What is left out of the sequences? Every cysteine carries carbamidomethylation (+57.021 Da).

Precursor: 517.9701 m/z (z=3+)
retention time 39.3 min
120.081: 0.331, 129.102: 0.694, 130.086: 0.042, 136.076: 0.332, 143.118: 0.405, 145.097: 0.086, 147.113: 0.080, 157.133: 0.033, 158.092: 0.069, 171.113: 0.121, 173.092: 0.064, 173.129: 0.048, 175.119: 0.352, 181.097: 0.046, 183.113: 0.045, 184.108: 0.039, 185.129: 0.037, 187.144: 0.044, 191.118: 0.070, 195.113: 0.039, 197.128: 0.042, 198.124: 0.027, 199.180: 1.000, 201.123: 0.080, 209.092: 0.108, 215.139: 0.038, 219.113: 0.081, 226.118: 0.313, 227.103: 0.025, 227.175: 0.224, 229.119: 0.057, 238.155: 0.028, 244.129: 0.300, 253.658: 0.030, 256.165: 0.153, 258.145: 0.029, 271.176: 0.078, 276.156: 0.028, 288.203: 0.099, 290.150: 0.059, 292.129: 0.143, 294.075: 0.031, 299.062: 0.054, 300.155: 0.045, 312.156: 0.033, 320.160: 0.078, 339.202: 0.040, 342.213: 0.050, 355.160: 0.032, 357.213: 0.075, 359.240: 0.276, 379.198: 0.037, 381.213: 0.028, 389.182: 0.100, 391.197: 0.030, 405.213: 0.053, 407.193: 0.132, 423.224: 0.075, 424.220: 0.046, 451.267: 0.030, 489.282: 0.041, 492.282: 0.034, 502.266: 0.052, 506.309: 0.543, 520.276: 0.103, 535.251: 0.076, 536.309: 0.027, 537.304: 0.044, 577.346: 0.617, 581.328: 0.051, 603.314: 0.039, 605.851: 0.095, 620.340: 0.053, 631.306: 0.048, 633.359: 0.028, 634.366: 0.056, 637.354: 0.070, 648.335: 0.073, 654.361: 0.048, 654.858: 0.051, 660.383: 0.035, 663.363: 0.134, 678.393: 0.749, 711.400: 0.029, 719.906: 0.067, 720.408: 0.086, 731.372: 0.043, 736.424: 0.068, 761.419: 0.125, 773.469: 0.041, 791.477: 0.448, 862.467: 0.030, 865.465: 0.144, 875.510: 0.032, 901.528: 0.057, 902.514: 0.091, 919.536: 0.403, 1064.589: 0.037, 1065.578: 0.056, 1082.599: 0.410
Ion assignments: F immonium 120.081 | Y immonium 136.076 | int. TA-CO 145.097 | int. AL-CO 157.133 | y1-NH3 158.092 | int. TA 173.092 | y1 175.119 | int. AL 185.129 | int. LT-CO 187.144 | int. AF-CO 191.118 | int. LT-H2O 197.128 | a2 199.180 | int. ID-CO 201.123 | int. LT 215.139 | int. AF 219.113 | b2 227.175 | int. ID 229.119 | int. DK 244.129 | y4(2+) 253.658 | y2-NH3 271.176 | y2 288.203 | int. AFA 290.150 | int. YQ 292.129 | int. TAF 320.160 | y3-NH3 342.213 | int. IDK 357.213 | y3 359.240 | b6(2+) 381.213 | int. TAFA 391.197 | int. YQL 405.213 | int. DKY 407.193 | y8-H2O(2+) 451.267 | y4-NH3 489.282 | y4 506.309 | int. IDKY 520.276 | int. DKYQ 535.251 | y5 577.346 | y10(2+) 605.851 | b5 633.359 | y11-H2O(2+) 654.361 | y11-H2O(2+) isotope 654.858 | y6-H2O 660.383 | y11(2+) 663.363 | y6 678.393 | y12-NH3(2+) 711.400 | y12(2+) 719.906 | y12(2+) isotope 720.408 | b6 761.419 | y7-H2O 773.469 | y7 791.477 | y8-H2O 901.528 | y8-NH3 902.514 | y8 919.536 | y9-H2O 1064.589 | y9-NH3 1065.578 | y9 1082.599
Match: IIDKYQLTAFALR, probability 0.99
PTMs: none
Precursor mass error: +4.1 ppm
Share of listed intensity explained: 71%
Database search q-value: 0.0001

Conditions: Conditions of this sample: organism: SEM1b microbial consortium (Ruminiclostridium thermocellum, Coprothermobacter proteolyticus, Methanothermobacter thermautotrophicus and others); material: cells from culture; medium: spruce cellulose medium; time: 23 h. The protease here was trypsin. Instrument: Q Exactive; fragmentation: HCD.